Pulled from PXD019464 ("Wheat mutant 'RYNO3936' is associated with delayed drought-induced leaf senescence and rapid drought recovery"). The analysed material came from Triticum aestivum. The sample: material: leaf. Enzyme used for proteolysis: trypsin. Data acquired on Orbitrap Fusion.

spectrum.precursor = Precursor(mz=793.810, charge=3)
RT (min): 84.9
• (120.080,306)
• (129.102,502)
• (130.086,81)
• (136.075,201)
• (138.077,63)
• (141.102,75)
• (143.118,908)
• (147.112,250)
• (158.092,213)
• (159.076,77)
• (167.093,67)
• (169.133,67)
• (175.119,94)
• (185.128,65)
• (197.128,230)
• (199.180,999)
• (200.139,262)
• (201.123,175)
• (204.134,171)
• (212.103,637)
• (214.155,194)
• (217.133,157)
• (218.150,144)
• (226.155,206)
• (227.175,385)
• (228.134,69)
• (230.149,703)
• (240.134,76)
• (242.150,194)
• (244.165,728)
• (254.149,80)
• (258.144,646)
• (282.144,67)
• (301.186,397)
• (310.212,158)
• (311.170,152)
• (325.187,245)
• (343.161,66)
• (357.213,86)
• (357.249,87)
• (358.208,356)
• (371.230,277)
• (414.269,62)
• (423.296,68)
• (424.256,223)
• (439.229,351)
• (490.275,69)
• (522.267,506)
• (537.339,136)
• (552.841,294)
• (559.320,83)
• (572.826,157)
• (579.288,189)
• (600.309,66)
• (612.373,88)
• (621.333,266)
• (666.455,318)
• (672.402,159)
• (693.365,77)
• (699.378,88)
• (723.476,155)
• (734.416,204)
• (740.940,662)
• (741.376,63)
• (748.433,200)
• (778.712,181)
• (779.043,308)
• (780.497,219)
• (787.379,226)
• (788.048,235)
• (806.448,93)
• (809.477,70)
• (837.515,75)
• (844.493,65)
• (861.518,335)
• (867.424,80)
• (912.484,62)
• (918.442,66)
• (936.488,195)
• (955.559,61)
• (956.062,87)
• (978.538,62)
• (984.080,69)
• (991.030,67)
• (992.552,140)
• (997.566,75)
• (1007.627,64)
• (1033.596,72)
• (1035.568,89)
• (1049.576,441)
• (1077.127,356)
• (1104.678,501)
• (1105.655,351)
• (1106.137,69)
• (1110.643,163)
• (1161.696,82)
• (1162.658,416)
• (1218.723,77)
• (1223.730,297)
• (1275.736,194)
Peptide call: LLSGVTIAH(cam)GGVIPNINPVLLPK 0.65; or something unlisted 0.35
Measured neutral mass: 2378.408 Da
Peak assignments:
y1-H2O 129.102
y1-NH3 130.086
y1 147.112
a2 199.180
y2-H2O 226.155
b2 227.175
int LSG-H2O 240.134
y2 244.165
int LSG 258.144
int VIP 310.212
int NPV 311.170
int IPN 325.187
int LSGV 357.213
y3 357.249
b4 371.230
int PVLL 423.296
int VIPN 424.256
int PNIN 439.229
y10++ 552.841
b12-H2O++ 572.826
y6 666.455
y7 780.497
y9 1007.627
y21++ 1077.127
y10 1104.678
b12 1162.658
b13 1275.736